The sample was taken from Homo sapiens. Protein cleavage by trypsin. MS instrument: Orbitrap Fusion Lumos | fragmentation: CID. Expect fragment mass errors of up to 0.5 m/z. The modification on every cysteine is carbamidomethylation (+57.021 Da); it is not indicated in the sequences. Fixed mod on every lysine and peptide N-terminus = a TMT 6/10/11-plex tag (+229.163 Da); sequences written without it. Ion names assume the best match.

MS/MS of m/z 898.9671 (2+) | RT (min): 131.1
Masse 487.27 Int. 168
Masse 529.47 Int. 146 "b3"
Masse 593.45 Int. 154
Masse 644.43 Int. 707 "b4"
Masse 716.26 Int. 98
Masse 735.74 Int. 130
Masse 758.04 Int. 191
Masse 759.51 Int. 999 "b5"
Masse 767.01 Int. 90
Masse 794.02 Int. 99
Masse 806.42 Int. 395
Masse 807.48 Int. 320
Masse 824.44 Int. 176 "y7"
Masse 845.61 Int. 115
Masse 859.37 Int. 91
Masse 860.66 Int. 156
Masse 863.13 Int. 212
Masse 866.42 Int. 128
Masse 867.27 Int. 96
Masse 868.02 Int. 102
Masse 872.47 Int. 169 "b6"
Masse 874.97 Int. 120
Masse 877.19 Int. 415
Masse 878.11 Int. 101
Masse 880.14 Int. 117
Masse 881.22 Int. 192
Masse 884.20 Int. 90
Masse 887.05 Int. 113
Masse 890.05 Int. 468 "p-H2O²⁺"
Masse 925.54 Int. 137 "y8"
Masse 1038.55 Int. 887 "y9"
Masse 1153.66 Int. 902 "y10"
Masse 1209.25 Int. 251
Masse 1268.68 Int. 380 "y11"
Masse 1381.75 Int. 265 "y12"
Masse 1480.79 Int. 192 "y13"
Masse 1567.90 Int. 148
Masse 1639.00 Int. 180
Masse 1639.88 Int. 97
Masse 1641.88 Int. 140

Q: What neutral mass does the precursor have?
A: In daltons, 1795.920, from (m/z − 1.00728) × 2.

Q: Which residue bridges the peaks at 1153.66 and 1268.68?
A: With a residue mass of 115.03, aspartate (D) matches the gap of 115.02.

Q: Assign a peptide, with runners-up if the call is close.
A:
1. SVLDDLTSCTTSLR | 0.99